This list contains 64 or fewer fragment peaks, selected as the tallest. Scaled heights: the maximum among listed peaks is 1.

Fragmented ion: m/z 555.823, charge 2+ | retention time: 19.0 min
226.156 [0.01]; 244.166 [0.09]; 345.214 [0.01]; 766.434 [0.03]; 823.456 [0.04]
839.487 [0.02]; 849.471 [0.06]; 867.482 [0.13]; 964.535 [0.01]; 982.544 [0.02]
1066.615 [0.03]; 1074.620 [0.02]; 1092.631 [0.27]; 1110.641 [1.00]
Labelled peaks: y(2)-H2O at 226.16; y(2) at 244.17; y(3) at 345.21; b(7) at 766.43; a(8) at 839.49; b(8)-H2O at 849.47; b(8) at 867.48; b(9) at 964.54; precursor at 1110.64
Assignment: SVRKASHTPK
Match confidence: very likely, 90%
Mods: none
Calculated monoisotopic mass: 1109.6305 Da
Intensity explained: 78%
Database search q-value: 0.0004
Protein: Ribosomal L1 domain-containing protein 1 (RSL1D1, O76021)
Taxon: Homo sapiens
Order not fixed by the main ion series: S1-H7

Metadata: The sample was prepared from Homo sapiens. Sample details: strain: ECN90 beta-cell line; material: pancreatic beta cells; treatment: interferon-alpha; fraction: even HPLC fractions pool. Digestion enzyme: none used. Measurements were performed with Q Exactive HF as the instrument.